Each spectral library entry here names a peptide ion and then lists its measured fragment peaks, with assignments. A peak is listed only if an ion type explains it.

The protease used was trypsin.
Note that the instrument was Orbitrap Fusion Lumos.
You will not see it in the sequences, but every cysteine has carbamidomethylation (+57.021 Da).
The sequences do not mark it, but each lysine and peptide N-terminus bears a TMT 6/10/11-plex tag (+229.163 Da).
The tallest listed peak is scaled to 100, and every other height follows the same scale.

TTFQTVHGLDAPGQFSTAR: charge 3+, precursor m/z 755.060
{1356.67, 29} "y13",{1329.70, 37} "b10",{1219.61, 78} "y12",{1162.59, 17} "y11",
{1101.59, 33} "b8",{1049.50, 38} "y10",{1044.57, 24} "b7",{1032.47, 3} "y10-17",
{934.47, 100} "y9",{916.46, 11} "y17^2+",{907.51, 61} "b6",{889.50, 19} "b6-18",
{879.51, 21} "a6",{863.44, 72} "y8",{846.41, 9} "y8-17",{808.44, 84} "b5",
{790.43, 39} "b5-18",{780.45, 21} "a5",{766.39, 9} "y7",{707.39, 66} "b4",
{700.87, 8} "b11^2+",{679.40, 9} "a4",{669.83, 5} "y13-18^2+",{656.35, 5} "b10-18^2+",
{581.30, 9} "y5",{579.33, 32} "b3",{564.28, 7} "y5-17",{561.32, 4} "b3-18",
{551.34, 8} "a3",{432.27, 26} "b2",{432.22, 7} "y8^2+",{430.21, 8} "internal-PGQF",
{423.20, 20} "internal-HGLD",{331.22, 6} "b1",{308.17, 5} "internal-HGL",{294.16, 4} "internal-VHG",
{283.14, 16} "internal-PGQ",{276.13, 4} "internal-FQ",{246.16, 3} "y2",{237.13, 4} "internal-VH",
{230.17, 39} "tag ion",{195.09, 25} "internal-HG",{175.12, 19} "y1",{167.09, 7} "internal-HG-28",
{158.09, 7} "y1-17",{120.08, 10} "Imm-F",{110.07, 65} "Imm-H",{101.07, 4} "Imm-Q"
Assignment confidence: confident, 99%

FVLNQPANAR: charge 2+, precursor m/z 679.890
{999.58, 4} "b7",{982.54, 32} "y9",{883.47, 37} "y8",{831.49, 48} "b5",
{814.47, 6} "b5-17",{803.50, 12} "a5",{770.39, 23} "y7",{753.36, 11} "y7-17",
{703.43, 45} "b4",{671.38, 10} "precursor-17^2+",{656.35, 9} "y6",{639.32, 5} "y6-17",
{589.39, 35} "b3",{561.40, 4} "a3",{528.29, 26} "y5",{511.26, 21} "y5-17",
{476.31, 38} "b2",{448.31, 16} "a2",{377.24, 58} "b1",{356.19, 4} "internal-LNQ",
{354.18, 7} "internal-PANA",{349.24, 21} "a1",{343.17, 8} "y3-17",{283.14, 14} "internal-PAN",
{246.16, 6} "y2",{243.11, 4} "internal-NQ",{230.17, 100} "tag ion",{229.13, 6} "y2-17",
{186.09, 4} "internal-AN",{175.12, 36} "y1",{169.10, 4} "internal-PA",{158.09, 7} "y1-17"
Assignment confidence: confident, 99%

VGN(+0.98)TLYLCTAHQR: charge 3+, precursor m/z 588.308
{1048.50, 14} "y8",{1031.47, 3} "y8-17",{991.56, 3} "b7",{885.44, 32} "y7",
{878.48, 35} "b6",{868.41, 4} "y7-17",{850.49, 17} "a6",{772.35, 57} "y6",
{755.33, 9} "y6-17",{754.34, 3} "y6-18",{715.42, 86} "b5",{697.41, 7} "b5-18",
{687.42, 33} "a5",{612.32, 29} "y5",{602.33, 100} "b4",{595.29, 4} "y5-17",
{594.31, 2} "y5-18",{584.32, 17} "b4-18",{574.34, 15} "a4",{511.27, 21} "y4",
{501.29, 88} "b3",{494.25, 5} "y4-17",{470.18, 6} "internal-CTAH",{440.24, 15} "y3",
{438.21, 1} "internal-TAHQ",{423.21, 13} "y3-17",{386.68, 5} "y6^2+",{386.26, 7} "b2",
{337.16, 4} "internal-AHQ",{333.12, 2} "internal-CTA",{329.24, 10} "b1",{315.11, 3} "internal-CTA-18",
{310.15, 5} "internal-TAH",{303.18, 12} "y2",{301.24, 7} "a1",{292.14, 2} "internal-TAH-18",
{286.15, 8} "y2-17",{285.17, 1} "y2-18",{277.15, 2} "internal-LY",{274.12, 1} "internal-LC",
{266.12, 9} "internal-HQ",{256.14, 2} "y4^2+",{249.16, 7} "internal-LY-28",{230.17, 17} "tag ion",
{220.62, 6} "y3^2+",{209.10, 5} "internal-AH",{181.11, 2} "internal-AH-28",{175.12, 18} "y1",
{158.09, 2} "y1-17",{136.08, 86} "Imm-Y",{133.04, 7} "Imm-C(cam)",{110.07, 10} "Imm-H"
Assignment confidence: confident, 99%